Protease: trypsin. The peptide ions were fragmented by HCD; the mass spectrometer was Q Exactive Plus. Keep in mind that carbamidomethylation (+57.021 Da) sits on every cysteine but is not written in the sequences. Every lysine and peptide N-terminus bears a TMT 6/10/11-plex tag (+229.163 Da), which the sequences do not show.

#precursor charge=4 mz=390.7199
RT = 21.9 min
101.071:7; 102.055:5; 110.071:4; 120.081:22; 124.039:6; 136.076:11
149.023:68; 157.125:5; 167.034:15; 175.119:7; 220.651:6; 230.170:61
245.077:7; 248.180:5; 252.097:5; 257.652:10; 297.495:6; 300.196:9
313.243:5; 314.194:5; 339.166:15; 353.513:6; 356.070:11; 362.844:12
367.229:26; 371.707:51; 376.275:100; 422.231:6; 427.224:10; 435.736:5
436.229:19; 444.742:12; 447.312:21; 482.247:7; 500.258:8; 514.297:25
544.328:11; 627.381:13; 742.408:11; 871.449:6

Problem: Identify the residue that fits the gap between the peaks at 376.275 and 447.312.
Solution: Spacing 71.037 -> alanine (A), residue mass 71.037.

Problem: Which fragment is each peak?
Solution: 376.275 -> y1 +K; 447.312 -> y2 +A; 367.229 -> b1 +H; 514.297 -> b2 +F; 257.652 -> b2(2+); 627.381 -> b3 +L; 314.194 -> b3(2+); 742.408 -> b4 +D; 371.707 -> b4(2+); 871.449 -> b5 +E; 436.229 -> b5(2+); 500.258 -> b6(2+) +Q; 544.328 -> y3-NH3; 427.224 -> b5-H2O(2+); 245.077 -> int(DE); 101.071 -> Imm-Q; 102.055 -> Imm-E; 110.071 -> Imm-H; 120.081 -> Imm-F; 230.170 -> cleaved tag

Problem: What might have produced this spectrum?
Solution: {"HFLDEQNAK": 0.99}

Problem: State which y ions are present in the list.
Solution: y1 and y2.